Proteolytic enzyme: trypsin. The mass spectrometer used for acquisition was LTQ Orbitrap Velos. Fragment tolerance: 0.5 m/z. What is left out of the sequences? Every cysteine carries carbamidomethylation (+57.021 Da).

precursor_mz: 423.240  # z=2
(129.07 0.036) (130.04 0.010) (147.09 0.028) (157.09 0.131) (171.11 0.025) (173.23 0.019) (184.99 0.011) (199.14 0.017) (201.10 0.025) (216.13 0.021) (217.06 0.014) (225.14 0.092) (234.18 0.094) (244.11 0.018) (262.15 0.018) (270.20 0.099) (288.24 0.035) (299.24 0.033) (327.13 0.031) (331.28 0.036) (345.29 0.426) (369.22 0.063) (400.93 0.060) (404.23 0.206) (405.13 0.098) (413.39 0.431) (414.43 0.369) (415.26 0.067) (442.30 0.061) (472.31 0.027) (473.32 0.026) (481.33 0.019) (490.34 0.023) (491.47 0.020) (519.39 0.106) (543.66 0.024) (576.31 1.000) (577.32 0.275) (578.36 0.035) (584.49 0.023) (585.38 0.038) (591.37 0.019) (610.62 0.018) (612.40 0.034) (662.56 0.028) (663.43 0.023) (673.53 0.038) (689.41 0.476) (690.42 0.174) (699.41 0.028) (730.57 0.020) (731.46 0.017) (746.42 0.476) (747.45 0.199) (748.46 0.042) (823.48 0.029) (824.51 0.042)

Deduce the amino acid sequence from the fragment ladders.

The precursor is at m/z 423.240, its charge is 2+, and its neutral mass is 844.465 Da.

Starting from water plus a proton (19.018), the y series reads from the C-terminus:
y1 147.09: +128.07 = K/Q
y2 234.18: +87.09 = S
y4 404.23: +170.05 = possibly A + V, or G + L/I
y5 519.39: +115.16 = D
y6 576.31: +56.92 = G
y7 689.41: +113.10 = L/I
y8 746.42: +57.01 = G
Step from the last y ion to MH+: 99.05 = V

b ladder as read from the N-terminus, with a proton (1.007) as the base:
b(n) 157.09: +156.08 = possibly R, or G + V
b(n) 270.20: +113.11 = L/I
b(n) 327.13: +56.93 = G
b(n) 442.30: +115.17 = D
b(n) 612.40: +170.10 = possibly A + V, or G + L/I
b(n) 699.41: +87.01 = S
From the final b ion to the full peptide (MH+, water subtracted): 128.05 = K/Q

Combined: VGLGD<170.10>S(K/Q). These steps give only the mass of each gap. Mass does not tell L from I, so L stands for either.

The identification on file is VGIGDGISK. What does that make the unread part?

170.10 Da is GI, whose residues add up to 170.106.
Its calculated mass is 844.465 Da, and the precursor gives 844.465.

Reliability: 99%
Peaks accounted for: y6 at 576.31, y7 at 689.41, y8 at 746.42, y7(2+) at 345.29, y6 13C at 577.32, y4 at 404.23, y8 13C at 747.45, y7 13C at 690.42, b2 at 157.09, y5 at 519.39, b3 at 270.20, y2 at 234.18, b5 at 442.30, b7 at 612.40, a4 at 299.24, b4 at 327.13, b8 at 699.41, y1 at 147.09, y2-H2O at 216.13